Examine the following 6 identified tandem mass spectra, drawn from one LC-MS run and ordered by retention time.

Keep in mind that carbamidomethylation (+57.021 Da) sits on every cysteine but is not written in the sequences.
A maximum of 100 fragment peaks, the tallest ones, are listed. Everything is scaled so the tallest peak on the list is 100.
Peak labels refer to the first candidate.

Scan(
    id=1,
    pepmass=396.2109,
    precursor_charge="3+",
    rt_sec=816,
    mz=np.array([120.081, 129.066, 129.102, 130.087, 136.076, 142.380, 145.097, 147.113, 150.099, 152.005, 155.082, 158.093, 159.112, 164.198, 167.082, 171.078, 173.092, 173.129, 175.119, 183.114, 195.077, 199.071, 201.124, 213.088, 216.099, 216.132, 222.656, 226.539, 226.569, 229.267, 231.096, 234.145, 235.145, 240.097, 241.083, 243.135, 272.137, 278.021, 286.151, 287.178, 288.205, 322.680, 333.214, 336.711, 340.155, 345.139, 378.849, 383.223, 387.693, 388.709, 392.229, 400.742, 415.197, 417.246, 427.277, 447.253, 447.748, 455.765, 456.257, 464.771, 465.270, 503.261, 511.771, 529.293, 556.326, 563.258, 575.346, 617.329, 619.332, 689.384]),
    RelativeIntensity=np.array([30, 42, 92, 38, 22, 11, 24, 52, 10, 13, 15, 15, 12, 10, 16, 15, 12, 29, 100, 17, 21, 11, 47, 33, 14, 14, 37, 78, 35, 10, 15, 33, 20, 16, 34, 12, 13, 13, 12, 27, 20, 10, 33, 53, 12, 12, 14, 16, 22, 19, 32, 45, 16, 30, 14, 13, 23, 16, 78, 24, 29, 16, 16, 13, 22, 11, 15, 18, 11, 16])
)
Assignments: y1 at 175.119, y3 2+ at 222.656, y4 2+ at 287.178, y5 2+ at 336.711, y6 2+ at 400.742, y7 2+ at 464.771, y8 2+ at 529.293, y1-NH3 at 158.093, y3-NH3 at 427.277, y4-NH3 at 556.326, y6-NH3 2+ at 392.229, y7-H2O 2+ at 455.765, y7-NH3 2+ at 456.257, b2-H2O at 241.083, a2 at 231.096
Proposed peptide: EEQQVEIRR, 0.99

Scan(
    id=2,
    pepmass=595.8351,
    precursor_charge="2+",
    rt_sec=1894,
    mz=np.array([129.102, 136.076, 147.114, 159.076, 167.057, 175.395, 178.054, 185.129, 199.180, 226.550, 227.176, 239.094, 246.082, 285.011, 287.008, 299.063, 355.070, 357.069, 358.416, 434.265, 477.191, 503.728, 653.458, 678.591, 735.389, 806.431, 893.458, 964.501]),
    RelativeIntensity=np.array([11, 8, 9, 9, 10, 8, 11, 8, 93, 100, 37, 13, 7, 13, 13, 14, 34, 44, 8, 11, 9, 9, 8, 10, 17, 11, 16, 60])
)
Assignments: y1 at 147.114, y4 at 434.265, y7 at 735.389, y8 at 806.431, y9 at 893.458, y10 at 964.501, b2 at 227.176, y1-H2O at 129.102, a2 at 199.180, int. AS at 159.076, int. IA at 185.129
Proposed peptide: LIASASVDSTVK, 0.99

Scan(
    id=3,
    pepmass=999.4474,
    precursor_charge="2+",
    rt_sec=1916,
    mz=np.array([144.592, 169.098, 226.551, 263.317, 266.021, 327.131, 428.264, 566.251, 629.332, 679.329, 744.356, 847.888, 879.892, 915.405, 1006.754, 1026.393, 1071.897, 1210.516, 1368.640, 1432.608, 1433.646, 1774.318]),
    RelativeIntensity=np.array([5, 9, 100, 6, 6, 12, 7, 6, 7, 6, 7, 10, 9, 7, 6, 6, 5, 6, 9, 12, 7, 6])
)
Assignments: y4 at 428.264, y6 at 629.332, y7 at 744.356, y16 2+ at 879.892, y17 2+ at 915.405, b2 at 169.098, b6 at 566.251, y13-CH4SO at 1368.640, y16-CH4SO 2+ at 847.888, int. PND at 327.131
Proposed peptide: APAPNDPDETVM[Oxidation]DSNPGVR, 0.90

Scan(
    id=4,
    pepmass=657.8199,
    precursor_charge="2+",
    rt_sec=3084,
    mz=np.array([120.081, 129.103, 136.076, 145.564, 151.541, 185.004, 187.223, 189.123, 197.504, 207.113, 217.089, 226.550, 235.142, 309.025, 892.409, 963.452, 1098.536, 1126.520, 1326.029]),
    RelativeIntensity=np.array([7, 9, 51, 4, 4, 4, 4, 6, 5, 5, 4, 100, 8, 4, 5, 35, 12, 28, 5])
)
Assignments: y2 at 189.123, b8 at 892.409, b9 at 963.452, b10 at 1126.520, imm(F) at 120.081, imm(Y) at 136.076
Proposed peptide: VDGTRDTFAYVA, 0.90

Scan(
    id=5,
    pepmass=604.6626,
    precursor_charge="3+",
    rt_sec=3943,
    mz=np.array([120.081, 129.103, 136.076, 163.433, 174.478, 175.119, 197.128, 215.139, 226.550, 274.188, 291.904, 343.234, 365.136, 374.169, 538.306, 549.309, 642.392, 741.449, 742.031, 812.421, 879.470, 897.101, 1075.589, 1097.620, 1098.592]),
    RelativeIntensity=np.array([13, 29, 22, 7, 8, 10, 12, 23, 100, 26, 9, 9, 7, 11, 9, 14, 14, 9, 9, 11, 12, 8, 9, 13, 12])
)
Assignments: y3 at 343.234, y6 at 642.392, y7 at 741.449, y10 at 1097.620, y10 2+ at 549.309, b7 at 812.421, y1-H2O at 129.103, a2 at 215.139, int. PFE at 374.169, imm(F) at 120.081
Proposed peptide: ELPFEVPCVVNGKPVK, 0.90

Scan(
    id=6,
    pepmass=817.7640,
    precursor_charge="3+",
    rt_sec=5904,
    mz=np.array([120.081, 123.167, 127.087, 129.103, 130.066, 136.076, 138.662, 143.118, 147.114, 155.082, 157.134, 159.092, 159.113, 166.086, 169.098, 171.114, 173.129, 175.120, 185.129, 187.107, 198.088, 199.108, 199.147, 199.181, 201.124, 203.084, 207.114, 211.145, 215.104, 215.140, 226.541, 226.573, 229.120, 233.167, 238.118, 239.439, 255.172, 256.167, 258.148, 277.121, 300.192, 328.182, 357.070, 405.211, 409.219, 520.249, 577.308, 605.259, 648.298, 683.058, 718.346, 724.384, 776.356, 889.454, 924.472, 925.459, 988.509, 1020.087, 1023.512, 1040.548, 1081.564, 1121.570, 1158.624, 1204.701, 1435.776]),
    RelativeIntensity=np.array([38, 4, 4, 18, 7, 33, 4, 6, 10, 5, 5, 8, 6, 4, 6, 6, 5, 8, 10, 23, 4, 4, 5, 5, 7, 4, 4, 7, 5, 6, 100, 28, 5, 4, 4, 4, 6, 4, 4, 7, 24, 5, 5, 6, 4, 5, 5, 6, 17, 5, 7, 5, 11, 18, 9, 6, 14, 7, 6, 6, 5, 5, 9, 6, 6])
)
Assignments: y1 at 175.120, y3 at 405.211, y6 at 648.298, y7 at 776.356, y9 at 988.509, y11 at 1158.624, b2 at 187.107, b3 at 300.192, b2-H2O at 169.098, a2 at 159.113, int. AAL at 256.167, int. PYSDAA at 605.259, imm(Y) at 136.076
Proposed peptide: SVLLPYSDAALYGIVIQGADTER, 0.90

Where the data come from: Sample source (organism): Fomitopsis pinicola. Digestion enzyme: trypsin. Instrument for these spectra: Orbitrap Exploris 480.